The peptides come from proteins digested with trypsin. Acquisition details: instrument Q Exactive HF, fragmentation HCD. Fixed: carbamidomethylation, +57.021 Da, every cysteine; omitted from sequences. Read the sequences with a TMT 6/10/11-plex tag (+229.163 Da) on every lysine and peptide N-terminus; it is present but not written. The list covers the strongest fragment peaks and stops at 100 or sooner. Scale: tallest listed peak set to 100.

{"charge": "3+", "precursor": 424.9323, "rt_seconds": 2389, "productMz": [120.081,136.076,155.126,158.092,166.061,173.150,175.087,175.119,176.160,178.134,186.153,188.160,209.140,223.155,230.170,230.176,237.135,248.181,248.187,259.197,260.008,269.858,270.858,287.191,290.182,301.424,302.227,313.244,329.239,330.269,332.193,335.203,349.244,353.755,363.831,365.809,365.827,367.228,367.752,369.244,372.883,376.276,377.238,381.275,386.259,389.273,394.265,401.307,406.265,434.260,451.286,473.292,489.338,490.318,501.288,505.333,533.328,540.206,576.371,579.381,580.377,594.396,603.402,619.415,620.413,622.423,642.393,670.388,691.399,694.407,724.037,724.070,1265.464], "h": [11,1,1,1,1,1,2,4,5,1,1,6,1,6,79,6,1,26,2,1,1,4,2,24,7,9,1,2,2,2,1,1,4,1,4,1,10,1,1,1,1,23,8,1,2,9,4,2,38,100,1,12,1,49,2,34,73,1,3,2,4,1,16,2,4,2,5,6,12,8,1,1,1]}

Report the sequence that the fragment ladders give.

In neutral form, the 3+ precursor at m/z 424.9323 has a mass of 1271.775 Da.

y series | from C-terminus | start H2O + H+ (19.018):
y1 376.276: +357.258 = K(+229.16)
y2 490.318: +114.042 = N
y3 603.402: +113.084 = L/I
Delta mass, final y ion to intact peptide (MH+): 669.38 = an open gap

From a start of one proton (1.007), the b ions read from the N-terminal end:
b1 287.191: +286.184 = G with the terminal +229.16
b2 434.260: +147.069 = F
b3 533.328: +99.068 = V
b4 670.388: +137.060 = H
Mass difference, last b ion to MH+ minus H2O: 584.38 = an open gap

The peptide in the match is GFVHINK, at 1271.776 Da by calculation. The mass differences alone cannot distinguish L from I.

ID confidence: near certain
Labelled peaks:
120.081,immonium F
209.140,internal VH-28
230.170,intact tag
237.135,internal VH
259.197,a1
287.191,b1
376.276,y1
406.265,a2
434.260,b2
473.292,y2-17
490.318,y2
505.333,a3
533.328,b3
603.402,y3
642.393,a4
670.388,b4